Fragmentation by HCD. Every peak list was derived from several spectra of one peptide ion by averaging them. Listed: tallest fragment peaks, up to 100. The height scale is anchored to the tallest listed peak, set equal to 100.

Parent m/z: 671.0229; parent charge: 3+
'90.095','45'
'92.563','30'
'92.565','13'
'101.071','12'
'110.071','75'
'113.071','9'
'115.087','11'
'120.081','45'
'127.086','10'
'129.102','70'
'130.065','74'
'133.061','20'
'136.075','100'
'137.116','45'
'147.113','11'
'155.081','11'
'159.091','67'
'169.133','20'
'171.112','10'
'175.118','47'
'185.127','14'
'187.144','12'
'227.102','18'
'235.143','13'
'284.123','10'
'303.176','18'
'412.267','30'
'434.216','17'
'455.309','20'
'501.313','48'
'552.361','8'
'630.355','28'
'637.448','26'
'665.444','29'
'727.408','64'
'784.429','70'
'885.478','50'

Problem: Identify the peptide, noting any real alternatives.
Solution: LGRKPLWCGDTGPEVVQR - 99%

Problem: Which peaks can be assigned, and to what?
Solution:
101.071,imm(Q)
159.091,imm(W)
171.112,b2
175.118,y1
284.123,int. GPE
303.176,y2
455.309,b4
501.313,y4
552.361,b5
630.355,y5
637.448,a6
665.444,b6
727.408,y6
784.429,y7
885.478,y8

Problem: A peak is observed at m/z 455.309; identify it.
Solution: At m/z 455.309 the ion is b4, which denotes the first 4 residues (LGRK), charge 1+.

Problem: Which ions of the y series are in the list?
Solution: y1, y2, y4, y5, y6, y7 and y8.

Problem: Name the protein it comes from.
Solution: GTP cyclohydrolase 1 type 2 homolog (ybgI, P0AFP6), residues 150 to 167.

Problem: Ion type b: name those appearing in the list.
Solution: b2, b4, b5 and b6.